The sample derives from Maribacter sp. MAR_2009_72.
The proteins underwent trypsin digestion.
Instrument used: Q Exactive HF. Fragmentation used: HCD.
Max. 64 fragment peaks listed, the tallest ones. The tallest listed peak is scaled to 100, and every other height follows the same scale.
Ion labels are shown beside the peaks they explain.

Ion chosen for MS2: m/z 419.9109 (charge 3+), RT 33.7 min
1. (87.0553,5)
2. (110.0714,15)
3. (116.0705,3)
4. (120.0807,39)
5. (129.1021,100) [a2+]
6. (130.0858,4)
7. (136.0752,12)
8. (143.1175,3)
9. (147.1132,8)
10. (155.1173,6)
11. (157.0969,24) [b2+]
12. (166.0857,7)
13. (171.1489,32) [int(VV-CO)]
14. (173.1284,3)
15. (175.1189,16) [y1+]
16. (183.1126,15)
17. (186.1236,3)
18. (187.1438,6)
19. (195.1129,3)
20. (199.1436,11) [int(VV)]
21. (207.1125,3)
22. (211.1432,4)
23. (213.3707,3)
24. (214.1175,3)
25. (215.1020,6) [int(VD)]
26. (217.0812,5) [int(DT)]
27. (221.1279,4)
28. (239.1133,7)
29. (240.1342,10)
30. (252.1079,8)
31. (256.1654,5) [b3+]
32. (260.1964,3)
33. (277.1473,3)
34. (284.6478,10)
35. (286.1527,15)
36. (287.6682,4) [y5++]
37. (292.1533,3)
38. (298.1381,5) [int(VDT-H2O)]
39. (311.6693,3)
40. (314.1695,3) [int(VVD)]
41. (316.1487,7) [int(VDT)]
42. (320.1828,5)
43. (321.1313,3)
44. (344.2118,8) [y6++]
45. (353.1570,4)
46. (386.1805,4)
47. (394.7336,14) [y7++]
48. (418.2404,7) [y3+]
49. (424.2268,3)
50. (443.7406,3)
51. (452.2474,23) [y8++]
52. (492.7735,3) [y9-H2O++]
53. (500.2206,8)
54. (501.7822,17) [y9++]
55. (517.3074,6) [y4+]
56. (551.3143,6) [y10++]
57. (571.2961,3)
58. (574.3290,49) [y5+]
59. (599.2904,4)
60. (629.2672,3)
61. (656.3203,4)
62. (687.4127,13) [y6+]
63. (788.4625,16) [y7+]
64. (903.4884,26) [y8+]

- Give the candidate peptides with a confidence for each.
  GVVVDTIGVKDR 99%

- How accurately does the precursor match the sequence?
  The calculated m/z equals 419.9102; accordingly, the error equals +1.6 ppm.

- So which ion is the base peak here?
  m/z 129.1021 corresponds to a2+, i.e. the first 2 residues (GV), charge 1+, minus CO.